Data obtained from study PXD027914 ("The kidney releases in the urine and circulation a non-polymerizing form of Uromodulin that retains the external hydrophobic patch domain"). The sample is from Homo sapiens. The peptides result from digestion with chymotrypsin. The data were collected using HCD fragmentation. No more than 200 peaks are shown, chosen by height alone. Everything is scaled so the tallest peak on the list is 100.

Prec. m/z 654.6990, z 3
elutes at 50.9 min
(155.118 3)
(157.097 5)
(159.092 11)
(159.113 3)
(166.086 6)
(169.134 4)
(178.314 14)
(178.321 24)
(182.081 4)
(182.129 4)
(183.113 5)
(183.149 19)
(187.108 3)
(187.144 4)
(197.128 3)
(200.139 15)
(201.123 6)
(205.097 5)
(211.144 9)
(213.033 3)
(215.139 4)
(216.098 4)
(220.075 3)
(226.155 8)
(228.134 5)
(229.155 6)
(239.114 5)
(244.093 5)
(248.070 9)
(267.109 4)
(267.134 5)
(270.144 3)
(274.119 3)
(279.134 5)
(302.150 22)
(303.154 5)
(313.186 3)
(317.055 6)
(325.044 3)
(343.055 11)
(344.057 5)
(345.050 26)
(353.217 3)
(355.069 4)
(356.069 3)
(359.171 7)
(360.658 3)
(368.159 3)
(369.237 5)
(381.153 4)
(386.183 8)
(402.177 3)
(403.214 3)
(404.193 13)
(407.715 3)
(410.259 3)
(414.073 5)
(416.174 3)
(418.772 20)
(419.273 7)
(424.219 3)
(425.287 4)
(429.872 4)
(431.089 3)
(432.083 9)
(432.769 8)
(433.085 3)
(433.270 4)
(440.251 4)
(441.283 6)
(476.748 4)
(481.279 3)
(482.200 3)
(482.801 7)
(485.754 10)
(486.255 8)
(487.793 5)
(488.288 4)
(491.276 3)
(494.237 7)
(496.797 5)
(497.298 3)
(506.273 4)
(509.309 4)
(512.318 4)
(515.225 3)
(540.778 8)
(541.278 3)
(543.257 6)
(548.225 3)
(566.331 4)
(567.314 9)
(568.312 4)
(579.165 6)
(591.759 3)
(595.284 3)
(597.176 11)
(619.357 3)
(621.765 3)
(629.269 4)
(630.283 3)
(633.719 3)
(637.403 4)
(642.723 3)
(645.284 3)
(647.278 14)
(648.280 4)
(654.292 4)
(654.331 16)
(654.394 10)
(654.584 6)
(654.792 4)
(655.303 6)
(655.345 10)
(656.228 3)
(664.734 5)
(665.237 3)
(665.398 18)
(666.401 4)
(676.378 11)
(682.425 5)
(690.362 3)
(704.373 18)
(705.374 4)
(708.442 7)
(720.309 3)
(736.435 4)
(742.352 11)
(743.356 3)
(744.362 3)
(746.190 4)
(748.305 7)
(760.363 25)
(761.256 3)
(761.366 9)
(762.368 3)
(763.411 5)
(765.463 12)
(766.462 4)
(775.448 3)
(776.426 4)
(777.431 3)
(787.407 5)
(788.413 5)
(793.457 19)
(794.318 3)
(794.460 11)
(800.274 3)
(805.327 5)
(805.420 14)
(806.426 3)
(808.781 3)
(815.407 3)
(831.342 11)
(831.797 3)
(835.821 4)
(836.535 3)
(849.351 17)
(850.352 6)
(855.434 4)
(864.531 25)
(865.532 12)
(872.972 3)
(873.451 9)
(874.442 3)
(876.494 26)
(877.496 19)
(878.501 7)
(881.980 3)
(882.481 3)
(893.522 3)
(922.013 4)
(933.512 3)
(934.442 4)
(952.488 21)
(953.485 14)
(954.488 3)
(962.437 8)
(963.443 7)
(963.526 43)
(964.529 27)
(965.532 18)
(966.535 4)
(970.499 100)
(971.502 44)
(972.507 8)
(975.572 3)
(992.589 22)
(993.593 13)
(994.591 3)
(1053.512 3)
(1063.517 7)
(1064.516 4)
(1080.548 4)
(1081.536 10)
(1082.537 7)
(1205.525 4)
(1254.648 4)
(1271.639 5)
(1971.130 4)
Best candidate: KAPKSPVGVQPILNEHTF
Certainty: very high
Formula: C90H144N24O25
Theoretical neutral mass: 1961.0734 Da
Mass error: +0.9 ppm
Share of listed intensity explained: 41%
Source protein: Haptoglobin-related protein (HPR, P00739)
Protein positions: 264-281
Order not fixed by the main ion series: K1-A2, P3-K4, P6-V7, N14-E15
Peaks accounted for:
166.086  y1+
267.134  y2+
404.193  y3+
647.278  y5+
760.363  y6+
873.451  y7+
970.499  y8+
485.754  y8++
1254.648  y11+
881.980  y16++
200.139  b2+
425.287  b4+
512.318  b5+
708.442  b7+
765.463  b8+
864.531  b9+
432.769  b9++
992.589  b10+
496.797  b10++
386.183  y3-H2O+
515.225  y4-H2O+
629.269  y5-H2O+
742.352  y6-H2O+
855.434  y7-H2O+
952.488  y8-H2O+
476.748  y8-H2O++
1080.548  y9-H2O+
1081.536  y9-NH3+
540.778  y9-H2O++
872.972  y16-H2O++
182.129  b2-H2O+
183.113  b2-NH3+
487.793  b10-H2O++
488.288  b10-NH3++
836.535  a9+
313.186  internal PKS
353.217  internal PVGV
368.159  internal EHT
381.153  internal NEH
481.279  internal PVGVQ
482.200  internal NEHT
494.237  internal LNEH
509.309  internal PKSPV
566.331  internal PKSPVG
567.314  internal PILNE
704.373  internal PILNEH
433.270  b9++ isotope
486.255  y8++ isotope
497.298  b10++ isotope
541.278  y9-H2O++ isotope
648.280  y5+ isotope
705.374  internal PILNEH isotope
743.356  y6-H2O+ isotope
744.362  y6-H2O+ 2nd isotope
761.366  y6+ isotope
762.368  y6+ 2nd isotope
766.462  b8+ isotope
865.532  b9+ isotope
882.481  y16++ isotope
953.485  y8-H2O+ isotope
954.488  y8-H2O+ 2nd isotope
971.502  y8+ isotope
972.507  y8+ 2nd isotope
993.593  b10+ isotope
994.591  b10+ 2nd isotope
1082.537  y9-NH3+ isotope